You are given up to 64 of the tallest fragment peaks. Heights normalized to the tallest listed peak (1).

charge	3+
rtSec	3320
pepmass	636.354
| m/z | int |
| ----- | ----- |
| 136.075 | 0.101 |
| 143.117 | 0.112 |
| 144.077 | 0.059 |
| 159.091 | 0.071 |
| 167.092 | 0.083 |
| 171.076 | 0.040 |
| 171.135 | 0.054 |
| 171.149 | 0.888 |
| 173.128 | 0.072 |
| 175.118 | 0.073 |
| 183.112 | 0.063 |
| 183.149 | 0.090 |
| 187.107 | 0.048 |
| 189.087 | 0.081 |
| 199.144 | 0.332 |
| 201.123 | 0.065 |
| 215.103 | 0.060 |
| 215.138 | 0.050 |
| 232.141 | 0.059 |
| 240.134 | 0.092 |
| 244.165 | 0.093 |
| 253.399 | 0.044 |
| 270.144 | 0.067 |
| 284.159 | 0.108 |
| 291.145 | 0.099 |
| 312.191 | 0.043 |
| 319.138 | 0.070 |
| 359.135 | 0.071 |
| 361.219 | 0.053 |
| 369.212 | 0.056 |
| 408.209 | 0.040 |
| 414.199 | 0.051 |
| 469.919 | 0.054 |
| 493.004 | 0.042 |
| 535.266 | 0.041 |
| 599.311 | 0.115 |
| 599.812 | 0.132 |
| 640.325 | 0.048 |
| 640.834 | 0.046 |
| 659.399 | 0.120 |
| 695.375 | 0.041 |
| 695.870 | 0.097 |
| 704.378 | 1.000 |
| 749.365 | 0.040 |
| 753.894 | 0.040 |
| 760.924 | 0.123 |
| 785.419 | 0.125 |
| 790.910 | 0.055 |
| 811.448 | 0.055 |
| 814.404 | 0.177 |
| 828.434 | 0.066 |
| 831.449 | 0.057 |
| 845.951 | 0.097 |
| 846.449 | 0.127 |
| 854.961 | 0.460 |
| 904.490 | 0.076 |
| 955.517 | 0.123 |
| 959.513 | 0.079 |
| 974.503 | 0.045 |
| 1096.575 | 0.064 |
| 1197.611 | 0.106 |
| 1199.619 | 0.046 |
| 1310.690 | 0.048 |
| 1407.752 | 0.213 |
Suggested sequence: VVSTLPITHQD[Carbamidomethyl]WLRGK - high, 90%
Modified residues: carbamidomethylation on D11; Formula: C86H139N25O24; Calculated mass: 1906.0425 Da; Share of listed intensity explained: 65%; Cleavages seen: 11 of 15; Observed mass: 1906.040 Da; Residues whose order the peaks leave open: W12-K16
Assignments: 159.091 [imm(W)], 171.076 [int. ST-H2O], 171.149 [a2], 187.107 [y2-NH3], 189.087 [int. ST], 199.144 [b2], 215.138 [int. TL], 312.191 [int. TLP], 359.135 [int. D[Carbamidomethyl]W], 369.212 [b4-H2O], 599.311 [y9(2+)], 599.812 [y9(2+) M+1], 659.399 [y5], 695.375 [y11-H2O(2+)], 695.870 [y11-NH3(2+)], 704.378 [y11(2+)], 760.924 [y12(2+)], 811.448 [y13(2+)], 831.449 [y6], 845.951 [y14-H2O(2+)], 846.449 [y14-NH3(2+)], 854.961 [y14(2+)], 904.490 [y15(2+)], 959.513 [y7], 1096.575 [y8], 1197.611 [y9], 1310.690 [y10], 1407.752 [y11]

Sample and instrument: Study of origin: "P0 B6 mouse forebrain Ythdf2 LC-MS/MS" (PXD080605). The sample was taken from Mus musculus. Recorded for this sample: strain: C57BL/6; material: forebrain; time: postnatal day 0; genotype: Mettl14 conditional knockout (Nestin-Cre); treatment: Ythdf2 antibody pull-down; extract: co-immunoprecipitation, in-gel digest. Digestion of the proteins employed trypsin. Mass spectrometer: Q Exactive Plus. Fragmentation method: HCD.